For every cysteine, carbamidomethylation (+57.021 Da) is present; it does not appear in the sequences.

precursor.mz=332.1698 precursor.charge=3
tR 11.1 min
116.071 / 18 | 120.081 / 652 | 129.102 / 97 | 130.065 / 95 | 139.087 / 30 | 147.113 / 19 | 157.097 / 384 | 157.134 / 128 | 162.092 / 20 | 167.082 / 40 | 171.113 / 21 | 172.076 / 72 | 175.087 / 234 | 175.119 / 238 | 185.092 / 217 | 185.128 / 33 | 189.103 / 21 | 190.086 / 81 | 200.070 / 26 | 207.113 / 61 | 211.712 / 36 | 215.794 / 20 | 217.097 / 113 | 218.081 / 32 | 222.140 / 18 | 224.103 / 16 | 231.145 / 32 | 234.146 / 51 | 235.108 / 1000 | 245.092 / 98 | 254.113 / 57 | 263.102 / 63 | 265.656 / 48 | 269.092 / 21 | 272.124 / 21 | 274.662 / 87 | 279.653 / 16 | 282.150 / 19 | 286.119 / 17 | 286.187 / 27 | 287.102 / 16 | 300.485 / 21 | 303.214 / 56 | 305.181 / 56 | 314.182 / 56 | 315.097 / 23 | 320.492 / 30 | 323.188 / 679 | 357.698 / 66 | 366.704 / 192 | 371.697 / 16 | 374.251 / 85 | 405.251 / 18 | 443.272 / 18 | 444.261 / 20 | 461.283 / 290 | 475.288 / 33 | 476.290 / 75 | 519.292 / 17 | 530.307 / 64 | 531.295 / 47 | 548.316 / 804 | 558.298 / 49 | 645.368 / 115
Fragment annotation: y1 +R (175.119), y2 +K (303.214), y3 +A (374.251), y4 +S (461.283), y4++ (231.145), y5 +S (548.316), y5++ (274.662), y6 +P (645.368), y6++ (323.188), y6+++ (215.794), y7++ +S (366.704), b2 +DF (263.102), y2-NH3 (286.187), y4-H2O (443.272), y4-NH3 (444.261), y4-H2O++ (222.140), y5-H2O (530.307), y5-NH3 (531.295), y5-H2O++ (265.656), y6-H2O++ (314.182), y7-H2O++ (357.698), b2-H2O (245.092), a2 (235.108), internal SP-CO (157.097), internal SP-H2O (167.082), internal SP (185.092), internal SPS-H2O (254.113), internal SPS (272.124), immonium F (120.081)
Top candidate: DFSPSSAKR
Conf.: 0.99
Lower-ranked matches: n/a
Mods: none; Precursor error: -0.4 ppm; Share of listed intensity explained: 77%; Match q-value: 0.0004; Protein match: Neurosecretory protein VGF (VGF, O15240); Location: 168-176; Protein's organism: Homo sapiens; Neutral mass: 993.488 Da

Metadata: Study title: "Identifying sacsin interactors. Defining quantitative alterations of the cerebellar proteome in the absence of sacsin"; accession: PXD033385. Species in the dataset: Homo sapiens and Mus musculus. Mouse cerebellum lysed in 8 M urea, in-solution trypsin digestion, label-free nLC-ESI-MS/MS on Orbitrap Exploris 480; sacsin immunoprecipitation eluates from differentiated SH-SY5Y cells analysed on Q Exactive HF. The sample: strain: SH-SY5Y; material: SH-SY5Y cells differentiated into neurons; genotype: wild type; treatment: anti-sacsin immunoprecipitation; extract: sacsin immunoprecipitation eluate; method: Q Exactive HF. Proteins were proteolysed with trypsin. Ion dissociation was performed by HCD.